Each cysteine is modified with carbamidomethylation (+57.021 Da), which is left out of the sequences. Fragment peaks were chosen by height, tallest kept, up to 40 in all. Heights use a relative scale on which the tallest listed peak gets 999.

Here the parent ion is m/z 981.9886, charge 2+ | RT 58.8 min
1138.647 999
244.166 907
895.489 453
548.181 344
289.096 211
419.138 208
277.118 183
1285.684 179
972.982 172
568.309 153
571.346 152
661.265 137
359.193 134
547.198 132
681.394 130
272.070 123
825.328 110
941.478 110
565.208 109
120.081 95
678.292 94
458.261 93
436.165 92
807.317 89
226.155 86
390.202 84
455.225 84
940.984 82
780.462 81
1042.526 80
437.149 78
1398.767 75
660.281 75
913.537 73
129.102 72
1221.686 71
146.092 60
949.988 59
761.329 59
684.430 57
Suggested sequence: QCFELM(+15.99)PQTQIIVDPK
Reliability: 99%
PTMs: oxidation on M6 | Calculated monoisotopic mass: 1961.9591 Da | Share of listed intensity explained: 87% | Cleavages seen: 11 of 15 | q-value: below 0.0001 | From protein: Hydrogenase-4 component G, large subunit (hyfG, A0AA86ANG5) | Location: 453-468 | Organism: Sulfurospirillum multivorans | Observed mass: 1961.963 Da | Order not shown by the fragments: Q1-C2, P7-Q8, T9-Q10, P15-K16
Peaks accounted for:
120.081 → F immonium
129.102 → y1-H2O
226.155 → y2-H2O
244.166 → y2
272.070 → b2-NH3
277.118 → internal-FE
289.096 → b2
359.193 → y3
390.202 → internal-FEL
419.138 → b3-NH3
436.165 → b3
437.149 → internal-CFE
455.225 → internal-PQTQ
458.261 → y4
547.198 → b4-H2O
548.181 → b4-NH3
565.208 → b4
568.309 → internal-PQTQI
571.346 → y5
660.281 → b5-H2O
661.265 → b5-NH3
678.292 → b5
681.394 → internal-PQTQII
684.430 → y6
761.329 → b6-CH4SO
807.317 → b6-H2O
825.328 → b6
913.537 → y8
949.988 → precursor-CH4SO^2
972.982 → precursor-H2O^2
1138.647 → y10
1221.686 → y11-CH4SO
1285.684 → y11
1398.767 → y12

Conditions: The study's record names Sulfurospirillum multivorans and Sulfurospirillum cavolei NBRC 109482. Proteomics of Sulfurospirillum multivorans and Sulfurospirillum cavolei to study fermentative hydrogen production. Cells were grown on pyruvate alone (fermentation) or pyruvate with fumarate as electron acceptor (respiration), and their proteomes were compared to identify the hydrogenase and enzymes involved in fermentation. Sample details: material: cells; extract: crude extract, short SDS gel cleanup. Protein cleavage by trypsin. Which instrument and fragmentation? Orbitrap Fusion and HCD.